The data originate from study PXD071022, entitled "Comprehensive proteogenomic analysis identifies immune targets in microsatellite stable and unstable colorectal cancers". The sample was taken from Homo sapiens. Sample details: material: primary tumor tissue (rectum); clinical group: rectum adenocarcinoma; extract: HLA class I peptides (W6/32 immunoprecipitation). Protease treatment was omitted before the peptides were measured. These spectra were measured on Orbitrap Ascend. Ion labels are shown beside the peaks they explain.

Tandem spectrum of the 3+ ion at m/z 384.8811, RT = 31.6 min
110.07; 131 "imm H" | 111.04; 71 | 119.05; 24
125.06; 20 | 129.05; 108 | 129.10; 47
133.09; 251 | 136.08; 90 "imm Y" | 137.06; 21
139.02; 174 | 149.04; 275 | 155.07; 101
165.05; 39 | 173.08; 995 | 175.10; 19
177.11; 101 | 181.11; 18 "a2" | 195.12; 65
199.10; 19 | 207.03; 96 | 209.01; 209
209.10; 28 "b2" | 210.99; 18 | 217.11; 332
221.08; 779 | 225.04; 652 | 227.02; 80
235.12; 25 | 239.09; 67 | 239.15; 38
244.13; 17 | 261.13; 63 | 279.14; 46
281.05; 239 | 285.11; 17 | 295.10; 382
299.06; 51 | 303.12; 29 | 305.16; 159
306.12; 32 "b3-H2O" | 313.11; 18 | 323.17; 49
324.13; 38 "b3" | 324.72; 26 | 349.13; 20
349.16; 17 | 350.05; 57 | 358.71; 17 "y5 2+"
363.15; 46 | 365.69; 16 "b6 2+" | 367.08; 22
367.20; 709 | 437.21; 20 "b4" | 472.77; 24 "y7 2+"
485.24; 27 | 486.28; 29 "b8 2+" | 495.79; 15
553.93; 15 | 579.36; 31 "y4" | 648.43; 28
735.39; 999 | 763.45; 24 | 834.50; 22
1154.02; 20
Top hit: HADLHRLKY (probable)
PTMs: none
Formula: C52H81N17O13
Calculated mass: 1151.6200 Da
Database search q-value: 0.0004
Source protein: Ectonucleoside triphosphate diphosphohydrolase 4 (ENTPD4, Q9Y227)
Order taken from the database: H1-A2, L7-K8